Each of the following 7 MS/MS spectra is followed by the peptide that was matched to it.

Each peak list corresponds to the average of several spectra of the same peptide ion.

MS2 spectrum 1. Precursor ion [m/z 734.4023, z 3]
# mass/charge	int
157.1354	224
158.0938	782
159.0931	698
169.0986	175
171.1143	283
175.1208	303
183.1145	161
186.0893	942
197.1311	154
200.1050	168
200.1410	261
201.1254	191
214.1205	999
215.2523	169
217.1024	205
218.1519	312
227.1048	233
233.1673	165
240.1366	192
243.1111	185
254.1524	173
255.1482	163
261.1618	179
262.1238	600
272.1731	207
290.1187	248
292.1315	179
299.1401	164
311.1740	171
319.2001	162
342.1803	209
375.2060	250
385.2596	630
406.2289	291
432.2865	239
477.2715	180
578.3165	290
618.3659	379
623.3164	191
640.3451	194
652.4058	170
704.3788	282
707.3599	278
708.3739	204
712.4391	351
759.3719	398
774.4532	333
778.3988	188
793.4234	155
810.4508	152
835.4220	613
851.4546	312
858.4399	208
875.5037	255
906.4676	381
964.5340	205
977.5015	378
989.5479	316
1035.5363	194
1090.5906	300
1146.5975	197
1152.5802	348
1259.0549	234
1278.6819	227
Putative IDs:
1. NAINAGVVALSTTNTGVWTLAK (0.99)
Intensity explained: 34%
From protein: Uncharacterized protein YgcP (ygcP, Q46906)
Fragment assignments:
- y2+, 218.1519
- y4+, 432.2865
- y5+, 618.3659
- y7+, 774.4532
- y8+, 875.5037
- y9+, 989.5479
- y10+, 1090.5906
- y12+, 1278.6819
- b2+, 186.0893
- b7+, 640.3451
- b9+, 810.4508
- y2-H2O+, 200.1410
- y2-NH3+, 201.1254
- b7-NH3+, 623.3164
- b9-NH3+, 793.4234
- a2+, 158.0938
- internal NAG, 243.1111
- internal NAGV, 342.1803
- imm W, 159.0931

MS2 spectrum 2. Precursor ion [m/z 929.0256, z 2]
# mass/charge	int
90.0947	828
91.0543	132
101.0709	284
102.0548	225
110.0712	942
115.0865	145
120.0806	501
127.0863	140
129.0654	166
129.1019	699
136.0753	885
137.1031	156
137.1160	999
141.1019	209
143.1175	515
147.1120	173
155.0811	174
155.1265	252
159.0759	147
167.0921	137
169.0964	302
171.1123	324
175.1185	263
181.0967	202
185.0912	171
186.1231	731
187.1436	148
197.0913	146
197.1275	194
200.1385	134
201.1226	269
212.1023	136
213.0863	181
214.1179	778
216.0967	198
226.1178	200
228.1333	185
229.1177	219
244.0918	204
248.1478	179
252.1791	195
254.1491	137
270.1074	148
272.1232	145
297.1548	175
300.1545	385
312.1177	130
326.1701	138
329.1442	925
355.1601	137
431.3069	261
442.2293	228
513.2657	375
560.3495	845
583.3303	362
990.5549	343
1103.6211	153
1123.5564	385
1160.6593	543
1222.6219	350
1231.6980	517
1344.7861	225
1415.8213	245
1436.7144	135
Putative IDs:
1. NVDLALAGITITDERKK (0.99)
Intensity explained: 38%
From protein: Glutamine-binding periplasmic protein (glnH, P0AEQ3)
Fragment assignments:
- y1+, 147.1120
- y3+, 431.3069
- y4+, 560.3495
- y8+, 990.5549
- y10+, 1160.6593
- y11+, 1231.6980
- y12+, 1344.7861
- y13+, 1415.8213
- b2+, 214.1179
- b3+, 329.1442
- b4+, 442.2293
- b5+, 513.2657
- y1-H2O+, 129.1019
- b2-NH3+, 197.0913
- b3-NH3+, 312.1177
- a2+, 186.1231
- internal DLA, 300.1545
- imm E, 102.0548

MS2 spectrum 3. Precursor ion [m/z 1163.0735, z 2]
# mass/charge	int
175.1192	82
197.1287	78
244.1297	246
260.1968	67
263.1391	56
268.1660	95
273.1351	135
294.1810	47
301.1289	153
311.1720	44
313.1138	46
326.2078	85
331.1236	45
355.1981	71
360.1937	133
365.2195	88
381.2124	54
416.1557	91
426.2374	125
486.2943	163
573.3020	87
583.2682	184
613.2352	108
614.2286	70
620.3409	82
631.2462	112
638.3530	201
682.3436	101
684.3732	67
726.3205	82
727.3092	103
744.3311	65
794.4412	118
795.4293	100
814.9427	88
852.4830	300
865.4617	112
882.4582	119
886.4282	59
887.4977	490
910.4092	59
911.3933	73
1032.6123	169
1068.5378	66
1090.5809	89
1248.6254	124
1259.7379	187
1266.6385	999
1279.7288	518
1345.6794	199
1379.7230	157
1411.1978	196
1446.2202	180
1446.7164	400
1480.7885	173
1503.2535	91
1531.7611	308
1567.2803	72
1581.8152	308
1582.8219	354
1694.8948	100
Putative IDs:
1. NWDNTITTIPTWSLVSDSFK (0.99)
Intensity explained: 40%
From protein: Mechanosensing system component YbdG (ybdG, P0AAT4)
Fragment assignments:
- y2+, 294.1810
- y3+, 381.2124
- y5+, 583.2682
- y6+, 682.3436
- y7+, 795.4293
- y8+, 882.4582
- y9+, 1068.5378
- y11+, 1266.6385
- y12+, 1379.7230
- y14+, 1581.8152
- y15+, 1694.8948
- b2+, 301.1289
- b3+, 416.1557
- b5+, 631.2462
- b6+, 744.3311
- y11-H2O+, 1248.6254
- b5-H2O+, 613.2352
- b5-NH3+, 614.2286
- b6-H2O+, 726.3205
- b6-NH3+, 727.3092
- a2+, 273.1351
- internal DNT-H2O, 313.1138
- internal DNT, 331.1236
- internal PTWSLV, 684.3732
- y14+ 13C, 1582.8219

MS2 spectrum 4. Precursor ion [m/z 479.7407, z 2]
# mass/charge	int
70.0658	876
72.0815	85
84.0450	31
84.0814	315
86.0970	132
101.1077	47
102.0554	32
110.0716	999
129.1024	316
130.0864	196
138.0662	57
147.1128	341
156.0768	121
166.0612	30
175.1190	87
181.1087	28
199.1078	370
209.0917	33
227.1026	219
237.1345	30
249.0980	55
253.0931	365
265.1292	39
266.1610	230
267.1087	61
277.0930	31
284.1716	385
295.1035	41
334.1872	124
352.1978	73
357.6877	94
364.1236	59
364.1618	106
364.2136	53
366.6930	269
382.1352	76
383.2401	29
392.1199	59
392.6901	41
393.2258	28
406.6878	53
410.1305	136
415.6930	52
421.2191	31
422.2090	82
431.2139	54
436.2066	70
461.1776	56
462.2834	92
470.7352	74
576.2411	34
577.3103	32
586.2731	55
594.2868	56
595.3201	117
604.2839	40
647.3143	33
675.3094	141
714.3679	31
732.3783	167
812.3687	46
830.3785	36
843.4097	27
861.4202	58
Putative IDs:
1. PEHDPVHK (0.99)
Intensity explained: 84%
From protein: ATP-dependent zinc metalloprotease FtsH (ftsH, P0AAI3)
Fragment assignments:
- y1+, 147.1128
- y2+, 284.1716
- y3+, 383.2401
- y5+, 595.3201
- y6+, 732.3783
- y6++, 366.6930
- y7+, 861.4202
- y7++, 431.2139
- b2+, 227.1026
- b3+, 364.1618
- b5+, 576.2411
- b6+, 675.3094
- b7+, 812.3687
- b7++, 406.6878
- y1-H2O+, 129.1024
- y1-NH3+, 130.0864
- y2-H2O+, 266.1610
- y4-H2O+, 462.2834
- y5-H2O+, 577.3103
- y6-H2O+, 714.3679
- y6-H2O++, 357.6877
- y7-H2O+, 843.4097
- y7-H2O++, 422.2090
- b2-H2O+, 209.0917
- b4-H2O+, 461.1776
- a2+, 199.1078
- a6+, 647.3143
- precursor-H2O++, 470.7352
- internal VH, 237.1345
- internal EH-H2O, 249.0980
- internal HD, 253.0931
- internal EH, 267.1087
- internal PVH, 334.1872
- internal EHD-H2O, 364.1236
- internal EHD, 382.1352
- imm P, 70.0658
- imm V, 72.0815
- imm E-H2O, 84.0450
- imm K-NH3, 84.0814
- imm K, 101.1077
- imm E, 102.0554
- imm H, 110.0716

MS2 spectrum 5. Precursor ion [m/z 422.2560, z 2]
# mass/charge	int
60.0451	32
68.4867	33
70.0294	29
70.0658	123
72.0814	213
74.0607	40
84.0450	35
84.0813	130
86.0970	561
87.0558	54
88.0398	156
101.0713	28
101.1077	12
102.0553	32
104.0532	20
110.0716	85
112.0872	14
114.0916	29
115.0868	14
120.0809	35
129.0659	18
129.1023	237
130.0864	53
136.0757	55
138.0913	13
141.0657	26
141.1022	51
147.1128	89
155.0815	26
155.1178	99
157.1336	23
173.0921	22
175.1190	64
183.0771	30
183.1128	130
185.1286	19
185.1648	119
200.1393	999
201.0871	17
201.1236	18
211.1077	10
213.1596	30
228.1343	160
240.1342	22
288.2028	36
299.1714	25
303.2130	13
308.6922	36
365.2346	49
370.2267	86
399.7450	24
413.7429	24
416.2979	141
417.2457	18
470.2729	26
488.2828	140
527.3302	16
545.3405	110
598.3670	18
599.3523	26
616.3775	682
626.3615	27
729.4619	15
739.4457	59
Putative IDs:
1. NIAELRK (0.99)
Intensity explained: 66%
From protein: Periplasmic serine endoprotease DegP (degP, P0C0V0)
Fragment assignments:
- y1+, 147.1128
- y2+, 303.2130
- y3+, 416.2979
- y4+, 545.3405
- y5+, 616.3775
- y5++, 308.6922
- y6+, 729.4619
- y6++, 365.2346
- b2+, 228.1343
- b3+, 299.1714
- y1-H2O+, 129.1023
- y1-NH3+, 130.0864
- y4-H2O+, 527.3302
- y5-H2O+, 598.3670
- y5-NH3+, 599.3523
- b2-NH3+, 211.1077
- a1+, 87.0558
- a2+, 200.1393
- precursor-NH3++, 413.7429
- internal IA-CO, 157.1336
- internal AE-CO, 173.0921
- internal AE-H2O, 183.0771
- internal IA, 185.1286
- internal AE, 201.0871
- internal AELR, 470.2729
- imm E-H2O, 84.0450
- imm K-NH3, 84.0813
- imm L/I, 86.0970
- imm K, 101.1077
- imm E, 102.0553
- imm R-NH3, 112.0872

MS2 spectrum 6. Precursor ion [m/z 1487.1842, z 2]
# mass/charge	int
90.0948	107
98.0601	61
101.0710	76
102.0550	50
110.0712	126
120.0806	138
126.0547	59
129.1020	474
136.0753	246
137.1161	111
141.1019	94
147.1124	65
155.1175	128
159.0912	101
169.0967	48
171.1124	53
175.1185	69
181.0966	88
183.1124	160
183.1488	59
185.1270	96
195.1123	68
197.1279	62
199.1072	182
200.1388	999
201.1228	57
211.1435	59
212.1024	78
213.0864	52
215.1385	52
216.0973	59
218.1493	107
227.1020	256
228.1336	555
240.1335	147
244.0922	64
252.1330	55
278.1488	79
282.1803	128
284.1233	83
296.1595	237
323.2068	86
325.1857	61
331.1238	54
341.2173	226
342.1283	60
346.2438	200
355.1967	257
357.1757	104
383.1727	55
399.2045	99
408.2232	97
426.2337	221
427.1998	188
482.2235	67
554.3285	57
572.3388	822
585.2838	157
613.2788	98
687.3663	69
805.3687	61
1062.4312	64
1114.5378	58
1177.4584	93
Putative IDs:
1. NLIPPTMWGYNDDVQDYTYDPEKAK (0.90)
Intensity explained: 70%
From protein: Dipeptide-binding protein (dppA, P23847)
Fragment assignments:
- y1+, 147.1124
- y2+, 218.1493
- y3+, 346.2438
- y5+, 572.3388
- y6+, 687.3663
- y9+, 1114.5378
- b2+, 228.1336
- b3+, 341.2173
- y1-H2O+, 129.1020
- y2-NH3+, 201.1228
- y5-H2O+, 554.3285
- b3-H2O+, 323.2068
- a2+, 200.1388
- internal PT-CO, 171.1124
- internal PT-H2O, 181.0966
- internal IP-CO, 183.1488
- internal PP, 195.1123
- internal PT, 199.1072
- internal IP, 211.1435
- internal DP, 213.0864
- internal QD-CO, 216.0973
- internal PE, 227.1020
- internal QD, 244.0922
- internal PPT-H2O, 278.1488
- internal PPT, 296.1595
- internal DPE, 342.1283
- internal PEK, 355.1967
- internal PEKA, 426.2337
- internal PPTM, 427.1998
- internal PPTMW, 613.2788
- imm Q, 101.0710
- imm E, 102.0550
- imm Y, 136.0753
- imm W, 159.0912

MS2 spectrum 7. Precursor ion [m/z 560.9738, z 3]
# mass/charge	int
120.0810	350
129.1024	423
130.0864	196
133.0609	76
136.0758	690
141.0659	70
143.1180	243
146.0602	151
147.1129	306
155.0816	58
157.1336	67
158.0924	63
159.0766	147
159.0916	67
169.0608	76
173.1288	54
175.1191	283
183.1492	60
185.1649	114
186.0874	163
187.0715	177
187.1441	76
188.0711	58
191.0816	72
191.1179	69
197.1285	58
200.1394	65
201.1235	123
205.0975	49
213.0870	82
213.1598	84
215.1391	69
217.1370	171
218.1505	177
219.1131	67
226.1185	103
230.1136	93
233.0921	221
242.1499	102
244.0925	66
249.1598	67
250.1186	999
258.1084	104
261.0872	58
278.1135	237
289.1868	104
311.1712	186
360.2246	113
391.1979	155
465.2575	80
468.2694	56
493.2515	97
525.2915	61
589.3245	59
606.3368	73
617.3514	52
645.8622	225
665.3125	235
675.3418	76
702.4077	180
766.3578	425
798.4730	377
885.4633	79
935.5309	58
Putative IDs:
1. NYLGLANHPDLIAAAK (0.99)
Intensity explained: 52%
From protein: 2-amino-3-ketobutyrate coenzyme A ligase (kbl, P0AB77)
Fragment assignments:
- y1+, 147.1129
- y2+, 218.1505
- y3+, 289.1868
- y4+, 360.2246
- y8+, 798.4730
- y9+, 935.5309
- y9++, 468.2694
- y10++, 525.2915
- y12++, 617.3514
- y13++, 645.8622
- y14++, 702.4077
- b2+, 278.1135
- b3+, 391.1979
- y1-H2O+, 129.1024
- y1-NH3+, 130.0864
- y2-H2O+, 200.1394
- y2-NH3+, 201.1235
- b2-NH3+, 261.0872
- a2+, 250.1186
- internal AN-CO, 158.0924
- internal AN, 186.0874
- internal PD, 213.0870
- internal GLA, 242.1499
- imm Y, 136.0758

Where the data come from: Sample origin: Escherichia coli. Fragmented using HCD.